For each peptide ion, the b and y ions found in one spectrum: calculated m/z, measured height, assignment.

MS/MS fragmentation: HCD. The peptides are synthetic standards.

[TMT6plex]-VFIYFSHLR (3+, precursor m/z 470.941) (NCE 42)
moz:822.426, abundance:8, label:y6
moz:752.454, abundance:6, label:b4
moz:659.362, abundance:23, label:y5
moz:589.391, abundance:39, label:b3
moz:512.294, abundance:32, label:y4
moz:476.307, abundance:100, label:b2
moz:425.262, abundance:11, label:y3
moz:329.239, abundance:65, label:b1
moz:288.203, abundance:14, label:y2
moz:256.651, abundance:4, label:y4(2+)
moz:213.135, abundance:9, label:y3(2+)
moz:175.119, abundance:28, label:y1

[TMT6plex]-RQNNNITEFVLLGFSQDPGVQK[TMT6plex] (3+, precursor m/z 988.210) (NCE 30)
moz:1404.768, abundance:14, label:y11
moz:1291.684, abundance:36, label:y10
moz:1234.663, abundance:14, label:y9
moz:1103.576, abundance:43, label:b17(2+)
moz:1087.594, abundance:21, label:y8
moz:1000.562, abundance:14, label:y7
moz:969.543, abundance:14, label:b6
moz:938.518, abundance:14, label:b14(2+)
moz:872.504, abundance:21, label:y6
moz:864.983, abundance:36, label:b13(2+)
moz:836.473, abundance:36, label:b12(2+)
moz:779.931, abundance:79, label:b11(2+)
moz:757.477, abundance:100, label:y5
moz:723.389, abundance:79, label:b10(2+)
moz:673.854, abundance:57, label:b9(2+)
moz:660.424, abundance:7, label:y4
moz:600.320, abundance:29, label:b8(2+)
moz:504.334, abundance:29, label:y2
moz:379.242, abundance:21, label:y5(2+)
moz:376.276, abundance:36, label:y1

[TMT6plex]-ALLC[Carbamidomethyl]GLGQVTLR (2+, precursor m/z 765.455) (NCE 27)
moz:1355.792, abundance:10, label:b11
moz:1242.708, abundance:6, label:b10
moz:1229.703, abundance:39, label:y11
moz:1141.660, abundance:16, label:b9
moz:1116.619, abundance:35, label:y10
moz:1042.592, abundance:19, label:b8
moz:1003.535, abundance:55, label:y9
moz:914.533, abundance:10, label:b7
moz:857.512, abundance:26, label:b6
moz:843.505, abundance:32, label:y8
moz:786.483, abundance:6, label:y7
moz:744.428, abundance:42, label:b5
moz:687.406, abundance:32, label:b4
moz:673.399, abundance:39, label:y6
moz:616.378, abundance:3, label:y5
moz:527.375, abundance:77, label:b3
moz:488.319, abundance:10, label:y4
moz:414.291, abundance:100, label:b2
moz:389.251, abundance:23, label:y3
moz:301.207, abundance:97, label:b1
moz:288.203, abundance:13, label:y2
moz:175.119, abundance:77, label:y1

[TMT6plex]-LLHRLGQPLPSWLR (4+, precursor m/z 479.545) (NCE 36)
moz:658.367, abundance:53, label:y5
moz:629.403, abundance:2, label:b9(2+)
moz:572.861, abundance:3, label:b8(2+)
moz:561.314, abundance:6, label:y4
moz:524.335, abundance:100, label:b7(2+)
moz:474.282, abundance:2, label:y3
moz:460.306, abundance:9, label:b6(2+)
moz:456.338, abundance:3, label:b2
moz:452.289, abundance:1, label:b10(3+)
moz:375.253, abundance:3, label:b4(2+)
moz:349.892, abundance:10, label:b7(3+)
moz:343.254, abundance:3, label:b1
moz:329.687, abundance:3, label:y5(2+)
moz:288.203, abundance:1, label:y2
moz:175.119, abundance:7, label:y1

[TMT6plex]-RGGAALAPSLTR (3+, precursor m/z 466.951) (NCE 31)
moz:1013.574, abundance:2, label:y11
moz:1010.594, abundance:3, label:b9
moz:956.552, abundance:1, label:y10
moz:899.531, abundance:1, label:y9
moz:828.494, abundance:5, label:y8
moz:826.510, abundance:20, label:b7
moz:757.457, abundance:8, label:y7
moz:755.473, abundance:18, label:b6
moz:644.373, abundance:30, label:y6
moz:642.388, abundance:16, label:b5
moz:612.867, abundance:9, label:b11(2+)
moz:573.336, abundance:100, label:y5
moz:571.351, abundance:3, label:b4
moz:562.343, abundance:13, label:b10(2+)
moz:505.801, abundance:29, label:b9(2+)
moz:476.283, abundance:25, label:y4
moz:462.285, abundance:6, label:b8(2+)
moz:413.758, abundance:65, label:b7(2+)
moz:389.251, abundance:6, label:y3
moz:378.240, abundance:48, label:b6(2+)
moz:322.690, abundance:5, label:y6(2+)
moz:321.698, abundance:19, label:b5(2+)
moz:287.171, abundance:51, label:y5(2+)
moz:286.179, abundance:4, label:b4(2+)
moz:276.167, abundance:2, label:y2
moz:250.661, abundance:2, label:b3(2+)
moz:222.150, abundance:1, label:b2(2+)
moz:193.639, abundance:2, label:b1(2+)
moz:175.119, abundance:25, label:y1

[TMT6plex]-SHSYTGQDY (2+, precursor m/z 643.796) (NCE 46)
moz:862.426, abundance:6, label:b6
moz:805.404, abundance:5, label:b5
moz:704.357, abundance:19, label:b4
moz:541.293, abundance:100, label:b3
moz:454.261, abundance:92, label:b2
moz:431.716, abundance:2, label:b6(2+)
moz:352.682, abundance:5, label:b4(2+)
moz:317.202, abundance:53, label:b1
moz:297.108, abundance:5, label:y2
moz:182.081, abundance:26, label:y1

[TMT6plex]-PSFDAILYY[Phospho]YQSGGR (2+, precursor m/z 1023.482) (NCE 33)
moz:1871.845, abundance:9, label:b14
moz:1632.709, abundance:6, label:y13
moz:1542.712, abundance:7, label:b10
moz:1485.641, abundance:13, label:y12
moz:1379.649, abundance:10, label:b9
moz:1370.614, abundance:54, label:y11
moz:1299.577, abundance:12, label:y10
moz:1186.493, abundance:26, label:y9
moz:1136.619, abundance:19, label:b8
moz:1073.409, abundance:17, label:y8
moz:973.556, abundance:41, label:b7
moz:910.345, abundance:13, label:y7
moz:860.472, abundance:43, label:b6
moz:747.387, abundance:35, label:b5
moz:676.350, abundance:100, label:b4
moz:667.316, abundance:9, label:y6
moz:561.323, abundance:12, label:b3
moz:504.252, abundance:6, label:y5
moz:414.255, abundance:17, label:b2
moz:376.194, abundance:19, label:y4
moz:289.162, abundance:11, label:y3
moz:232.140, abundance:10, label:y2
moz:175.119, abundance:19, label:y1